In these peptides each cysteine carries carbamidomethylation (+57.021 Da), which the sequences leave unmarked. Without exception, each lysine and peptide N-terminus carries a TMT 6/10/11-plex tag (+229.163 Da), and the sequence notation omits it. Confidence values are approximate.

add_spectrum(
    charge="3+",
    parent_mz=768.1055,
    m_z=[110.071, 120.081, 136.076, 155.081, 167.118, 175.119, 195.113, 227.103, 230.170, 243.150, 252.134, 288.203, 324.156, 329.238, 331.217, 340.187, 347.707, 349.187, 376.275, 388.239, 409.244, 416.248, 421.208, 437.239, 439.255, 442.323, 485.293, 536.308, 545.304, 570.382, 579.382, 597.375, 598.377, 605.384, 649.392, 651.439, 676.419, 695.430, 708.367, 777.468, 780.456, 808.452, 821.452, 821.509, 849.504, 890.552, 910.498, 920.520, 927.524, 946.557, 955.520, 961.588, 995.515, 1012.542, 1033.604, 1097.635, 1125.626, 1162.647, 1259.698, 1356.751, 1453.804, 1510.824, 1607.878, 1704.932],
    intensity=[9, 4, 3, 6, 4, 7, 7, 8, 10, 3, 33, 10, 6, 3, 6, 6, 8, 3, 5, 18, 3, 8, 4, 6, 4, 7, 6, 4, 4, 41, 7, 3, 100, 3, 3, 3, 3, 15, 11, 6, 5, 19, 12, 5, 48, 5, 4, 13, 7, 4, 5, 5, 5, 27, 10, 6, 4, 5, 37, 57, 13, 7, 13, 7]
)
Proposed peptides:
  TGPLPPGPPPEIVIYQELR 0.99
Modified residues: only the fixed ones; Share of listed intensity explained: 77%; Bonds covered: 17 of 18; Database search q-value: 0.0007; Protein match: Prostaglandin reductase 1 (PTGR1, Q14914); Species: Homo sapiens; Observed mass: 2301.295 Da
Peak annotations: 175.119 [y1] | 288.203 [y2] | 545.304 [y4] | 708.367 [y5] | 821.452 [y6] | 920.520 [y7] | 1033.604 [y8] | 1162.647 [y9] | 1259.698 [y10] | 1356.751 [y11] | 1453.804 [y12] | 1510.824 [y13] | 1607.878 [y14] | 1704.932 [y15] | 331.217 [b1] | 388.239 [b2] | 485.293 [b3] | 598.377 [b4] | 695.430 [b5] | 849.504 [b7] | 946.557 [b8] | 570.382 [a4] | 821.509 [a7] | 155.081 [int(GP)] | 167.118 [int(PP-CO)] | 195.113 [int(PP)] | 227.103 [int(PE)] | 252.134 [int(PPG)] | 324.156 [int(PPE)] | 340.187 [int(PEI)] | 349.187 [int(PPGP)] | 421.208 [int(PPPE)] | 437.239 [int(PPEI)] | 439.255 [int(PEIV)] | 536.308 [int(PPEIV)] | 649.392 [int(PPEIVI)] | 136.076 [immonium Y] | 230.170 [intact tag]

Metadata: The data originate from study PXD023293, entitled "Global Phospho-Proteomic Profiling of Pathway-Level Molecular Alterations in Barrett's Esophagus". The biological material was derived from Homo sapiens. The sample: material: esophageal biopsy; multiplexed: Barrett's esophagus, paired adjacent normal and non-Barrett's control biopsies. Peptides were produced with trypsin as the protease. Spectra from Q Exactive HF-X. These are deconvoluted peaks, so an ion of higher charge, the precursor included, can appear at its 1+ m/z.